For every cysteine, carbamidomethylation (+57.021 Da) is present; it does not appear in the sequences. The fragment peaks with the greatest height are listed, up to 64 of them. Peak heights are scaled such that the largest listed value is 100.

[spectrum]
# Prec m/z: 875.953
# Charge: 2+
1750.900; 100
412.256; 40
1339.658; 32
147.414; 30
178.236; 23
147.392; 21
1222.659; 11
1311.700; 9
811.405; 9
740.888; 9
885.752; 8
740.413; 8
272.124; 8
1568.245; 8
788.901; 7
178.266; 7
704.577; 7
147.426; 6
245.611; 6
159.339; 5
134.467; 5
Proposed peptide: VGDTGVEELRPGEPPAK
Conf.: 60%
Measured neutral mass: 1749.891 Da
Ion assignments:
b3+: 272.12
y4+: 412.26
y15-H2O++: 788.90
y11+: 1222.66
b13+: 1339.66
parent+: 1750.90

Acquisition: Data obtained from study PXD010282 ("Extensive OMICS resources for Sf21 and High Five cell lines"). The study's record names Spodoptera frugiperda and Trichoplusia ni. The sample: strain: High Five; material: cells; extract: tryptic peptides, high pH reversed-phase prefractionated; method: MaxQuant Andromeda peak list, HCD FTMS. Protein cleavage by trypsin. Where isotope peaks gave a fragment's charge, it was converted to its singly charged m/z.